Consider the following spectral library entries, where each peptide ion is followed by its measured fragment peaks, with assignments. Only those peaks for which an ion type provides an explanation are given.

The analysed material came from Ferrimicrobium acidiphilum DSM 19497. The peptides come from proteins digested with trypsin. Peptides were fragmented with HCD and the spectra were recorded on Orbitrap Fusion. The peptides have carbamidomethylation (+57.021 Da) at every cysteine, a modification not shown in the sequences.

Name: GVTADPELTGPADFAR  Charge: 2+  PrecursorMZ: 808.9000
* 157.097: 33 = b2
* 173.091: 31 = TA internal
* 227.103: 51 = PE internal
* 240.133: 44 = b3-H2O
* 258.146: 63 = b3
* 288.119: 175 = TAD internal
* 311.171: 52 = b4-H2O
* 340.187: 43 = PEL internal
* 393.225: 49 = y3
* 426.199: 73 = b5-H2O
* 444.209: 75 = b5
* 587.301: 176 = y11^2+
* 676.339: 92 = y6
* 733.365: 249 = y7
* 834.411: 302 = y8
* 947.493: 167 = y9
* 1076.530: 75 = y10
* 1173.591: 999 = y11
* 1288.619: 195 = y12
* 1359.649: 49 = y13
Probability correct: 99%

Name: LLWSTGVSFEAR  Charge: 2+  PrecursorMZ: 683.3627
* 159.092: 710 = Imm-W
* 199.181: 469 = a2
* 227.177: 297 = b2
* 561.271: 121 = y10-H2O^2+
* 609.303: 326 = y5
* 708.366: 210 = y6
* 765.393: 496 = y7
* 866.439: 661 = y8
* 953.470: 999 = y9
* 1139.553: 842 = y10
* 1140.557: 853 = y10 isotope
Probability correct: 99%

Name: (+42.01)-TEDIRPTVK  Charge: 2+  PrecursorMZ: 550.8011
* 116.071: 173 = a1
* 129.102: 440 = y1-H2O
* 130.086: 275 = y1-NH3
* 144.065: 381 = b1
* 147.112: 999 = y1
* 255.097: 425 = b2-H2O
* 357.236: 619 = y6^2+
* 444.280: 350 = y4
* 479.272: 699 = y8^2+
* 541.792: 266 = prec-H2O^2+
* 542.293: 302 = prec-NH3^2+
* 600.383: 544 = y5
* 657.317: 364 = b5
* 713.466: 609 = y6
* 828.489: 562 = y7
* 837.418: 343 = b7-H2O
* 855.421: 731 = b7
* 926.494: 842 = a8
* 954.490: 947 = b8
* 957.536: 675 = y8
Probability correct: 99%